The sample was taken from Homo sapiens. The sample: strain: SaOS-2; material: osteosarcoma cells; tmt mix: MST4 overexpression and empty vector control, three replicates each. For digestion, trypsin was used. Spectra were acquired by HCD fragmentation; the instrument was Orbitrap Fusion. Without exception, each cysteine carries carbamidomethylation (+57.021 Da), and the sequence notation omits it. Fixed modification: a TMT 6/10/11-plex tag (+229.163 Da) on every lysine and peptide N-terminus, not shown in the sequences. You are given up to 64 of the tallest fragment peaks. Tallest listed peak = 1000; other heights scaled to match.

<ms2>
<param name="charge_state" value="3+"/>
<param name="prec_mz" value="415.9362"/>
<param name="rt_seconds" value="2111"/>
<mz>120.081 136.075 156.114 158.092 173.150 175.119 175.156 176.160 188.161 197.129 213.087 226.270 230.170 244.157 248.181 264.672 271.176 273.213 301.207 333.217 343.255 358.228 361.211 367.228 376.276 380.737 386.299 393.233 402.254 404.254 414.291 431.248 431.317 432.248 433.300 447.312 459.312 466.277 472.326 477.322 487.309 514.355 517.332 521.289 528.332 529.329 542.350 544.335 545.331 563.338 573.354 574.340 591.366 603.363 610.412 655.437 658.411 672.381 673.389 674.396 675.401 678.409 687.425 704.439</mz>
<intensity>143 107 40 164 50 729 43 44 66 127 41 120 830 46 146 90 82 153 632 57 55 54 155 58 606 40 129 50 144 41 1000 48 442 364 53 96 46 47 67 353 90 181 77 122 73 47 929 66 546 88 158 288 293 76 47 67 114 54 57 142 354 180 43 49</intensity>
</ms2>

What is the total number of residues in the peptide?
Residues: 7.

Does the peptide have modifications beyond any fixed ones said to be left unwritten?
No, none to report.

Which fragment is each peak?
230.17 tag ion; 273.21 a1+; 301.21 b1+; 376.28 y1+; 386.30 a2+; 414.29 b2+; 459.31 y2-H2O+; 477.32 y2+; 514.36 a3+; 542.35 b3+; 573.35 y3-H2O+; 574.34 y3-NH3+; 591.37 y3+; 655.44 b4+; 687.43 y4-NH3+

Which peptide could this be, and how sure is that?
ALQINTK, probability 99%

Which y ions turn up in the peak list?
y1, y2 and y3.